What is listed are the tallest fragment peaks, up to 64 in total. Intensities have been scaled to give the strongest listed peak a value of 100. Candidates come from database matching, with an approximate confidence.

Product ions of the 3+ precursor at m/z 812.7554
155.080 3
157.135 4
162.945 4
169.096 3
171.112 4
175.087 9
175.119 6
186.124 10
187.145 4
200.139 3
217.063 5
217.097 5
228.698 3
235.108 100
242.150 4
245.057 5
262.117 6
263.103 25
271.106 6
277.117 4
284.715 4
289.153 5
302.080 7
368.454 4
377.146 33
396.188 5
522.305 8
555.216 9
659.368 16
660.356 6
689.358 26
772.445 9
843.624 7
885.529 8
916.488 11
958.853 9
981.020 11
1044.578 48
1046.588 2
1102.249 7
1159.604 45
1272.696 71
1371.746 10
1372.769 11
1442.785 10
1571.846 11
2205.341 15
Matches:
- DFNVGGYIQAVLDKNLAENISR | 0.99
Molecular formula: C107H170N30O35
Precursor error: -0.0 ppm
Backbone bonds with an ion: 11 of 21
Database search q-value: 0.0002
Measured neutral mass: 2435.244 Da
Peak annotations: 235.108 a2; 1272.696 y11; 1044.578 y9; 1159.604 y10; 377.146 b3; 689.358 y6; 263.103 b2; 916.488 y8; 981.020 y18++; 1371.746 y12; 1442.785 y13; 262.117 int FN; 175.119 y1; 171.112 int AV; 242.150 int IQ

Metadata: Sample conditions: organism: Carassius carassius. Peptides were produced with trypsin as the protease. MS used: Q Exactive.